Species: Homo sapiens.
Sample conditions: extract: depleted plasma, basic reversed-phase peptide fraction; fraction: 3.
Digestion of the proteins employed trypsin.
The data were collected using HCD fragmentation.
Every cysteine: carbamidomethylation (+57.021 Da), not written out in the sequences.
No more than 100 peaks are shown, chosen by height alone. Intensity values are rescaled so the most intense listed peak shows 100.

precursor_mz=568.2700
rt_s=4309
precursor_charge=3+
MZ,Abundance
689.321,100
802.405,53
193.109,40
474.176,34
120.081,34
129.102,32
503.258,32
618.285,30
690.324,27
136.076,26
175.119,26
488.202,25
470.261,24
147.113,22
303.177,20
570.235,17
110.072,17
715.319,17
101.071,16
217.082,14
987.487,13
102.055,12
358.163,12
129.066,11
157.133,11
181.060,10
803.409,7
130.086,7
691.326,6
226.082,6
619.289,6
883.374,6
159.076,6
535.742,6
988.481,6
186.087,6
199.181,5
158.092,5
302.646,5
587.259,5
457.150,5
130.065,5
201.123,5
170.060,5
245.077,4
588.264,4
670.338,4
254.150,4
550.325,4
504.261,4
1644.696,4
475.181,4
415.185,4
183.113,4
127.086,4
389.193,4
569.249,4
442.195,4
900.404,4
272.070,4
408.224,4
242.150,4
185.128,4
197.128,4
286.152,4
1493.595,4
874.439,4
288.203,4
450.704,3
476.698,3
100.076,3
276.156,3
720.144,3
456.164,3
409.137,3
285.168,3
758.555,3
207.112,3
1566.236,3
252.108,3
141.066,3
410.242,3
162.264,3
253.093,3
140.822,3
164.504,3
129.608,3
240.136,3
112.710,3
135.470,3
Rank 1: QCANLQNAIADAEQR selected as M+1
Reliability: high
Modifications: only the fixed ones | Calculated monoisotopic mass: 1700.7900 Da | Matched intensity: 52% | Backbone bonds with an ion: 9 of 14 | Source protein: Keratin, type II cytoskeletal 5 (KRT5, P13647) | Position in protein: 406-420 | Precursor neutral mass: 1701.788 Da (M+1 peak) | Residues whose order the peaks leave open: Q1-N4, N7-A8, A12-E13
Ions assigned:
y1+ 175.119
y2+ 303.177
y4+ 503.258
y5+ 618.285
y6+ 689.321
y7+ 802.405
y9+ 987.487
b4+ 474.176
b5+ 587.259
b6+ 715.319
b8+ 900.404
y1-NH3+ 158.092
y2-H2O+ 285.168
y2-NH3+ 286.152
b2-NH3+ 272.070
b4-H2O+ 456.164
b4-NH3+ 457.150
b5-NH3+ 570.235
b8-NH3+ 883.374
a1+ 101.071
internal-AI-CO 157.133
internal-AI 185.128
internal-AN 186.087
internal-LQ 242.150
immonium E 102.055
b4+ iso1 475.181
y4+ iso1 504.261
b5+ iso1 588.264
y5+ iso1 619.289
y6+ iso1 690.324
y6+ iso2 691.326
y7+ iso1 803.409